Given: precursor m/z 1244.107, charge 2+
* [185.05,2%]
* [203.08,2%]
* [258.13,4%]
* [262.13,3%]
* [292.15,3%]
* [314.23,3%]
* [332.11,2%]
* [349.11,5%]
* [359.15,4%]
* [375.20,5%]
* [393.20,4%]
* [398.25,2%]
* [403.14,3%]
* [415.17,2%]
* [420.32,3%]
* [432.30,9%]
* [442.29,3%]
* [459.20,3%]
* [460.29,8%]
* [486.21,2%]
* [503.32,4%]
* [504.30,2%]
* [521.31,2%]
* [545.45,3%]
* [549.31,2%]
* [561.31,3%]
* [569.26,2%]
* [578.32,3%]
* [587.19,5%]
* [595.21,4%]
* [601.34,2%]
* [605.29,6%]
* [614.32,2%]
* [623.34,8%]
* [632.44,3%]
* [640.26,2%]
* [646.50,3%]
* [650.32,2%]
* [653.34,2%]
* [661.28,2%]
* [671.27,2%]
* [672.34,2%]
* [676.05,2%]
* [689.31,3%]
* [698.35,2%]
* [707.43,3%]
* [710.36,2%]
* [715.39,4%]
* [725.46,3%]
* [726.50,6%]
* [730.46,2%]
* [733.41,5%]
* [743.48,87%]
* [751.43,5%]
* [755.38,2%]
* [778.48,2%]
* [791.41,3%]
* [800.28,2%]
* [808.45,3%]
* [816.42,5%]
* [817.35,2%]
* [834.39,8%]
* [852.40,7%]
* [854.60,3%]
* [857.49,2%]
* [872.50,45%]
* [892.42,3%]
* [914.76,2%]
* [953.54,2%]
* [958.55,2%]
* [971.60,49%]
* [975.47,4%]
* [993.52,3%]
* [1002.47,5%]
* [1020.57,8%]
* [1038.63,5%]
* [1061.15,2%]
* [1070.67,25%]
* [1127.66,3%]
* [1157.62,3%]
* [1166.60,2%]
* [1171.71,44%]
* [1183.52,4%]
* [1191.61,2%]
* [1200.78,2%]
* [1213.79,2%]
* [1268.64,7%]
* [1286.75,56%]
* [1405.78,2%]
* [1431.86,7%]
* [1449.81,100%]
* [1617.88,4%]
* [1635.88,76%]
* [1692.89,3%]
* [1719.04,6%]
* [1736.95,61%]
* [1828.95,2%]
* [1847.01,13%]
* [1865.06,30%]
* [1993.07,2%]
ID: TTEQYQTWYDTVVEPTLGLSR
Certainty: firm, 99%
PTMs: none
Chemical formula: C111H167N27O38
Theoretical neutral mass: 2486.1965 Da
Bonds covered: 17 of 20
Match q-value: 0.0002
Residues whose order the peaks leave open: T1-E3, S20-R21
Identified fragments: 262.13 is y2 | 375.20 is y3 | 432.30 is y4 | 545.45 is y5 | 646.50 is y6 | 743.48 is y7 | 872.50 is y8 | 971.60 is y9 | 1070.67 is y10 | 1171.71 is y11 | 1286.75 is y12 | 1449.81 is y13 | 1635.88 is y14 | 1736.95 is y15 | 1865.06 is y16 | 332.11 is b3 | 460.29 is b4 | 623.34 is b5 | 751.43 is b6 | 852.40 is b7 | 1038.63 is b8 | 726.50 is y7-NH3 | 854.60 is y8-H2O | 953.54 is y9-H2O | 1268.64 is y12-H2O | 1431.86 is y13-H2O | 1617.88 is y14-H2O | 1847.01 is y16-H2O | 314.23 is b3-H2O | 442.29 is b4-H2O | 605.29 is b5-H2O | 733.41 is b6-H2O | 834.39 is b7-H2O | 1020.57 is b8-H2O | 1183.52 is b9-H2O

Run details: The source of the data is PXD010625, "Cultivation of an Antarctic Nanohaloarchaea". Recorded for this sample: run type: fraction series; organism: Candidatus Nanohaloarchaeum antarcticus with Halorubrum lacusprofundi (enrichment co-culture); material: cells (whole cell protein extract); extract: SDS-PAGE gel slice, in-gel trypsin digest; fraction: gel slice 52-95 kDa. Peptides were generated by digestion with trypsin. Measured on Orbitrap Fusion Lumos. The fragment scans are low resolution (about ±0.5 m/z).